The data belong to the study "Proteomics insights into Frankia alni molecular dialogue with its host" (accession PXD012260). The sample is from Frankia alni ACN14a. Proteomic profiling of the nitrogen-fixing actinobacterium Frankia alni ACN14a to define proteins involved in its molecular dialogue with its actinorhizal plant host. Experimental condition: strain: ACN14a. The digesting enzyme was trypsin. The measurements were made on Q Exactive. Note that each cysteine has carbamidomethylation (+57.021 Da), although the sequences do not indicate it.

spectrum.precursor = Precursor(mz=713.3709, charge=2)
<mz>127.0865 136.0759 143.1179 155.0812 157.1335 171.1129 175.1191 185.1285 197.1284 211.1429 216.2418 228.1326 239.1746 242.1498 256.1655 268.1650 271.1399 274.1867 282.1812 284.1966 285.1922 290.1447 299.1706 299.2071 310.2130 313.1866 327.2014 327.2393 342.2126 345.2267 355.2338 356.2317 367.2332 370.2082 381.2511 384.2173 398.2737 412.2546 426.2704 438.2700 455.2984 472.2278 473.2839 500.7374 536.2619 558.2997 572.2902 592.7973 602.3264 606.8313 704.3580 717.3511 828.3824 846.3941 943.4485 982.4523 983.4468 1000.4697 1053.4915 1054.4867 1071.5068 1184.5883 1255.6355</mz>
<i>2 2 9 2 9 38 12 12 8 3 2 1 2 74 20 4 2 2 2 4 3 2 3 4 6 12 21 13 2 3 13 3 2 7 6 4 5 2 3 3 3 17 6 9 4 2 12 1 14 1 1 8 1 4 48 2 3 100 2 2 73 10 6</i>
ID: VAALAGPEDEQAVR (prob. 99%)
Modifications: none; Precursor error: +0.9 ppm; Explained intensity: 86%; Cleavages seen: 12 of 13; Protein: Oxidoreductase (FRAAL4891, Q0RG57); Protein positions: 174-187; Species: Frankia alni; Precursor neutral mass: 1424.727 Da; Order not shown by the fragments: V1-A2
Assigned peaks:
1000.47  y9
242.15  b3
1071.51  y10
943.45  y8
171.11  b2
327.20  AALA internal
256.17  AAL internal
472.23  y8²⁺
602.33  y5
355.23  b4
327.24  a4
185.13  AL internal
175.12  y1
313.19  ALAG internal
1184.59  y11
157.13  AL-CO internal
500.74  y9²⁺
143.12  a2
717.35  y6
1255.64  y12
473.28  y4
398.27  a5
846.39  y7
536.26  y10²⁺
426.27  b5
345.23  y3
983.45  y9-NH3
299.17  QAV internal
274.19  y2
982.45  y9-H2O
1054.49  y10-NH3
127.09  GP-CO internal
1053.49  y10-H2O
155.08  GP internal
828.38  y7-H2O
592.80  y11²⁺
704.36  precursor-H2O²⁺